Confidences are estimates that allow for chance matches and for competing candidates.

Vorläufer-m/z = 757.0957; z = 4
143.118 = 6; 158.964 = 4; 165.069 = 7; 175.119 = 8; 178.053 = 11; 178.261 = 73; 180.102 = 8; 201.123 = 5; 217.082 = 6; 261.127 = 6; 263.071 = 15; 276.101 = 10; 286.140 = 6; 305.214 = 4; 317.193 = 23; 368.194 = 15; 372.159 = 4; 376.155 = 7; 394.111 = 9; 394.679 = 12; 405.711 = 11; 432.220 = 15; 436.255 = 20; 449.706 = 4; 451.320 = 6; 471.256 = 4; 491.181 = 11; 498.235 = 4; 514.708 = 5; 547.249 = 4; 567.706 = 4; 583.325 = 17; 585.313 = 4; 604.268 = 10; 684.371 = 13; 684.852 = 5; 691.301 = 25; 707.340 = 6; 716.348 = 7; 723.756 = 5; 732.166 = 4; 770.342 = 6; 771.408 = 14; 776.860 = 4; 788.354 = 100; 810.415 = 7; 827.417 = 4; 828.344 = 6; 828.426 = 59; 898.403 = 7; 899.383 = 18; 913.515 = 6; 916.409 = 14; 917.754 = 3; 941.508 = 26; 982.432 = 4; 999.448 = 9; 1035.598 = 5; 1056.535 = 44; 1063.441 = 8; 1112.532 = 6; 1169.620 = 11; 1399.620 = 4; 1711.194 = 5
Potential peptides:
1. [TMTpro]-MFTSGIDLM[Oxidation]DMASELM[Oxidation]QPSGDDAAR - 75%
2. [TMTpro]-MFTSGIDLMDM[Oxidation]ASELM[Oxidation]QPSGDDAAR - 20%
3. [TMTpro]-MFTSGIDLM[Oxidation]DM[Oxidation]ASELMQPSGDDAAR - 5%
Protein match: Delta(3,5)-Delta(2,4)-dienoyl-CoA isomerase, mitochondrial (Ech1, O35459)
Protein positions: 112-136
Taxon: Mus musculus
Annotation for the first candidate: y1 = 175.12, int. SE = 217.08, int. LM[Oxidation] = 261.13, int. M[Oxidation]D = 263.07, int. M[Oxidation]Q = 276.10, int. GID = 286.14, intact tag = 305.21, y3 = 317.19, int. DLM[Oxidation] = 376.16, int. M[Oxidation]DM = 394.11, y8(2+) = 394.68, y4 = 432.22, b1 = 436.26, y9-H2O(2+) = 449.71, int. DLM[Oxidation]D = 491.18, y5 = 547.25, b2 = 583.33, y6 = 604.27, b3 = 684.37, y7 = 691.30, y8-H2O = 770.34, b4 = 771.41, y8 = 788.35, b5-H2O = 810.42, b5 = 828.43, y9-H2O = 898.40, y9-NH3 = 899.38, a6 = 913.52, y9 = 916.41, b6 = 941.51, y10-CH4SO = 999.45, b7 = 1056.54, y10 = 1063.44, y11-CH4SO = 1112.53, b8 = 1169.62

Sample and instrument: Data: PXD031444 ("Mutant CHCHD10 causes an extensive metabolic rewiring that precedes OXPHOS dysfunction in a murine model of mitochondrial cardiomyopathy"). The sample originates from Mus musculus. Experimental condition: material: heart. Digested with trypsin. Mass spectrometer Orbitrap Fusion Lumos, fragmentation HCD.